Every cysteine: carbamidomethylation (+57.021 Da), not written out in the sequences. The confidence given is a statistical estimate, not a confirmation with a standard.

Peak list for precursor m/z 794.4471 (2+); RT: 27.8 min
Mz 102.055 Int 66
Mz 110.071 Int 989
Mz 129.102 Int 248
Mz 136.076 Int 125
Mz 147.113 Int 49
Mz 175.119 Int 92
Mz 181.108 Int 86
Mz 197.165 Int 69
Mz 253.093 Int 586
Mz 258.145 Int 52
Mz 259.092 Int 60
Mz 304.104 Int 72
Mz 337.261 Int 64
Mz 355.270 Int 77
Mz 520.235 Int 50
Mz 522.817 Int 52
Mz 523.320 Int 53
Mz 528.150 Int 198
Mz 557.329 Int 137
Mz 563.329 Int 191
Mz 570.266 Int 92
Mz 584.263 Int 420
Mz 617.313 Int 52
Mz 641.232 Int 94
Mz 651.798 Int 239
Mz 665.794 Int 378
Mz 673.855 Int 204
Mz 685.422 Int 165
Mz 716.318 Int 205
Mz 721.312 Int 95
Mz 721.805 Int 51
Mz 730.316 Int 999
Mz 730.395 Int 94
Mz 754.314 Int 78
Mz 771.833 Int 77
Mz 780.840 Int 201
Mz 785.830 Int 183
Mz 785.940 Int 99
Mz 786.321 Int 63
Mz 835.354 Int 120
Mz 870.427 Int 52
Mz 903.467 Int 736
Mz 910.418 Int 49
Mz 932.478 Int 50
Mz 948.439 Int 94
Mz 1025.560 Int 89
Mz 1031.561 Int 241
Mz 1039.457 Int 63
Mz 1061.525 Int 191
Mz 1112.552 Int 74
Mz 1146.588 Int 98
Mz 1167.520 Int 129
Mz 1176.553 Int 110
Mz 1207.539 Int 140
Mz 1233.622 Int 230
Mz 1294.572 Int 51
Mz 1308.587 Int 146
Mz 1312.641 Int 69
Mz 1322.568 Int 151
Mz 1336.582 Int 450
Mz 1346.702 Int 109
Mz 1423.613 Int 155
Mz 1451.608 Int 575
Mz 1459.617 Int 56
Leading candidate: KLLSDKPQDFQIR (99%)
Modifications: none
Precursor error: +1.0 ppm
Taxon: Homo sapiens
Peak assignments: y1 175.119, b3-H2O 337.261, b3 355.270, b5 557.329, y4 563.329, y10²⁺ 617.313, y11²⁺ 673.855, b6 685.422, y12²⁺ 730.395, y7 903.467, b9 1025.560, y8 1031.561, y9 1146.588, y10 1233.622, y11 1346.702

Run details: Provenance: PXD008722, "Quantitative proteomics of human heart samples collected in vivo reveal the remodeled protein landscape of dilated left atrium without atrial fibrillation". Biological source: Homo sapiens. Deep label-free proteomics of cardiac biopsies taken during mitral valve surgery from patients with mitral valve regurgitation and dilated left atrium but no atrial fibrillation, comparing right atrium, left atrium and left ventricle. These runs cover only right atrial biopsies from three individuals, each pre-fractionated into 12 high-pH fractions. Sample conditions: material: right atrium biopsy; clinical group: mitral valve regurgitation; fraction: 6. Proteolysis: trypsin. Which instrument and fragmentation? Q Exactive and HCD.